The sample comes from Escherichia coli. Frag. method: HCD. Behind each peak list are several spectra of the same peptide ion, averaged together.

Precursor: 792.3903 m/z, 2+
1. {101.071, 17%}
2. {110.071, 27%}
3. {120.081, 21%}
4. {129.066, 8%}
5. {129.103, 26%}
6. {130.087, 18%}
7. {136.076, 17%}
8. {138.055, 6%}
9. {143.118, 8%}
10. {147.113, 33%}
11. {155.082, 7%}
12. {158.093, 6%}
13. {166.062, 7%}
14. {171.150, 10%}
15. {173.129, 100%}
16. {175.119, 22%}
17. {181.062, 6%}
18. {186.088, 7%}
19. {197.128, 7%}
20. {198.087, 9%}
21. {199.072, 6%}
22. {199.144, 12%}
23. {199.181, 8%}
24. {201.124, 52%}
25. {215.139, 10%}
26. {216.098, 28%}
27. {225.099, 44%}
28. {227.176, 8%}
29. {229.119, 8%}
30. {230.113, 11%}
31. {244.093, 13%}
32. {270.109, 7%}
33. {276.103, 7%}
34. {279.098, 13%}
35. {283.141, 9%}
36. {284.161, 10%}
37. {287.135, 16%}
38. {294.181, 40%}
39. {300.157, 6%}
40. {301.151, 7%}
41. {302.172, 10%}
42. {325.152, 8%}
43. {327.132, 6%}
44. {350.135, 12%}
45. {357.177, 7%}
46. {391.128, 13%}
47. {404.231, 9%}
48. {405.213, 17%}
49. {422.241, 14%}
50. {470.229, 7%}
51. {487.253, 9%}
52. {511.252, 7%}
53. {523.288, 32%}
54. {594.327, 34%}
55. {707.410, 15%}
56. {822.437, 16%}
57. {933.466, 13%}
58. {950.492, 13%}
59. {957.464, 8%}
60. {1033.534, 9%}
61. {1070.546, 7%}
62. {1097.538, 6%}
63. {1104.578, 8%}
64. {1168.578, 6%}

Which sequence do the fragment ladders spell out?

From precursor m/z 792.3903 and charge 2+, the neutral mass comes to 1582.766 Da.

Beginning at water plus a proton (19.018), read the y ions from the C-terminus:
y1 147.113: +128.095 = K
y2 294.181: +147.068 = F
y3 422.241: +128.060 = Q
y4 523.288: +101.047 = T
y5 594.327: +71.039 = A
y6 707.410: +113.083 = L/I
y7 822.437: +115.027 = D
y8 950.492: +128.055 = Q
y9 1097.538: +147.046 = M(+15.99)
y10 1168.578: +71.040 = A
MH+ minus the last y ion: 415.20 = a stretch that the mass alone does not identify

b series, N-terminal residue first, counted from a proton (1.007):
b2 201.124: +200.117 = perhaps L/I + S, or T + V (order unknown)
b3 302.172: +101.048 = T
b5 487.253: +185.081 = perhaps A + N, or G + Q (order unknown)

Joining the ladders at b 302.172 and y 1168.578: 114.03 = N

These steps get as far as {200.117}TNAM(ox)QDLATQFK, leaving the gaps open. L = Leu or Ile.

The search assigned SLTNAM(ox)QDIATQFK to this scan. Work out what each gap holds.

200.117: SL, 200.116 by calculation
The whole peptide comes to 1582.766 Da, against 1582.766 measured.

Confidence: 99%
Matched peaks: 101.071 -> imm. Q | 120.081 -> imm. F | 129.103 -> y1-H2O+ | 130.087 -> y1-NH3+ | 147.113 -> y1+ | 158.093 -> NA-CO internal | 173.129 -> a2+ | 186.088 -> NA internal | 197.128 -> LT-H2O internal | 198.087 -> TN-H2O internal | 201.124 -> b2+ | 215.139 -> LT internal | 216.098 -> TN internal | 229.119 -> DI internal | 230.113 -> TQ internal | 244.093 -> QD internal | 276.103 -> M(ox)Q internal | 283.141 -> ATQ-H2O internal | 284.161 -> b3-H2O+ | 287.135 -> TNA internal | 294.181 -> y2+ | 300.157 -> DIA internal | 301.151 -> ATQ internal | 302.172 -> b3+ | 357.177 -> QDI internal | 391.128 -> M(ox)QD internal | 404.231 -> y3-H2O+ | 405.213 -> y3-NH3+ | 422.241 -> y3+ | 470.229 -> b5-NH3+ | 487.253 -> b5+ | 523.288 -> y4+ | 594.327 -> y5+ | 707.410 -> y6+ | 822.437 -> y7+ | 933.466 -> y8-NH3+ | 950.492 -> y8+ | 1033.534 -> y9-CH4SO+ | 1097.538 -> y9+ | 1104.578 -> y10-CH4SO+ | 1168.578 -> y10+